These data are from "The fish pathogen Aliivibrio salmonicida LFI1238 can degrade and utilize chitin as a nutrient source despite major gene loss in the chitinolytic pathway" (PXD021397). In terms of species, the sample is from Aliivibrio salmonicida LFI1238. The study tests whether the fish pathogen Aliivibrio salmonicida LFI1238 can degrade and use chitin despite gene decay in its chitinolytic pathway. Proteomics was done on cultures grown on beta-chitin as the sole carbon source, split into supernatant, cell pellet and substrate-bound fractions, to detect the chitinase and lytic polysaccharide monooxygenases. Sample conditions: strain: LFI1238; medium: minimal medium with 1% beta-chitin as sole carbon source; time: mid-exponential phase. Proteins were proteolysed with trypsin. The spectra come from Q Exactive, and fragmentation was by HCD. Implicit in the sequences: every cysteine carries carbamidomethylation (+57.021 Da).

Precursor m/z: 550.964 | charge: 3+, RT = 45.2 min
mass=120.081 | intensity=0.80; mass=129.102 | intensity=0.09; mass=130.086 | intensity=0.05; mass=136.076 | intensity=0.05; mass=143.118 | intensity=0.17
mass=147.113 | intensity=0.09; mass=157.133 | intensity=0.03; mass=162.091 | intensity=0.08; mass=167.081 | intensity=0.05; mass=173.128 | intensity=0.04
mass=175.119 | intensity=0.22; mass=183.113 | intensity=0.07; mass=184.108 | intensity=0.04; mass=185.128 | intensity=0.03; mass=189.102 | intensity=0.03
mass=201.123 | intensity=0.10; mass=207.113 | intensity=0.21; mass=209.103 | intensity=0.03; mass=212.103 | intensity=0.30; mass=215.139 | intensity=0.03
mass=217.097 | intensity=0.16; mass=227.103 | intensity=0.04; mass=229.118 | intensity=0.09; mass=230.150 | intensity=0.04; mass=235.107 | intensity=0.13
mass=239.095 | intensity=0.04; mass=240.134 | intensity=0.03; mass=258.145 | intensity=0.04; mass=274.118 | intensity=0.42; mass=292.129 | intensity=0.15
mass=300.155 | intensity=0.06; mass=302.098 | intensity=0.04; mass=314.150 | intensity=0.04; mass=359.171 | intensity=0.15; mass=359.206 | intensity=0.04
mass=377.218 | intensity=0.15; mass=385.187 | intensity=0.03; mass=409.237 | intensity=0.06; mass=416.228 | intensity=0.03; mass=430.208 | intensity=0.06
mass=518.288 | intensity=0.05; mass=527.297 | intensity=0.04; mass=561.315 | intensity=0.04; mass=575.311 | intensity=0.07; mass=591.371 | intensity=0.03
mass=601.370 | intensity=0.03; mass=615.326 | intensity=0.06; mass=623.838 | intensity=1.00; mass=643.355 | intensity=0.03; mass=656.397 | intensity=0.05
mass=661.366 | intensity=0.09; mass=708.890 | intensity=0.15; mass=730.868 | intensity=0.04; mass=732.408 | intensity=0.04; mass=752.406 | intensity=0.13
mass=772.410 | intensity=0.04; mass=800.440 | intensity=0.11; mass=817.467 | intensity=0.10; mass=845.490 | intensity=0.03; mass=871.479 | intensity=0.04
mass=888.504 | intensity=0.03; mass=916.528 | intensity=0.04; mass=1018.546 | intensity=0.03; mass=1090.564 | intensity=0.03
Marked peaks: y1 +R = 175.119 | y4 +LFR = 591.371 | y6 +PE = 817.467 | y6++ = 409.237 | y7 +A = 888.504 | y8++ +F = 518.288 | y9++ +N = 575.311 | y10++ +P = 623.838 | y12++ +GI = 708.890 | y13++ +S = 752.406 | b2 +FS = 235.107 | b3 +G = 292.129 | y6-NH3 = 800.440 | y7-NH3 = 871.479 | y8-NH3 = 1018.546 | y10-NH3++ = 615.326 | b2-H2O = 217.097 | b3-H2O = 274.118 | a2 = 207.113 | int PN-CO = 184.108 | int PN = 212.103 | int PE = 227.103 | int SGI-H2O = 240.134 | int SGI = 258.145 | int PNF = 359.171 | int PNFA = 430.208 | int PELFR = 643.355 | immonium F = 120.081
ID: FSGIPNFAPELFRR, probability 99%
Chemical formula: C78H115N21O19
Monoisotopic mass: 1649.8678 Da
Bond coverage: 10 of 13
Precursor neutral mass: 1649.870 Da
Order taken from the database: P9-E10, L11-R13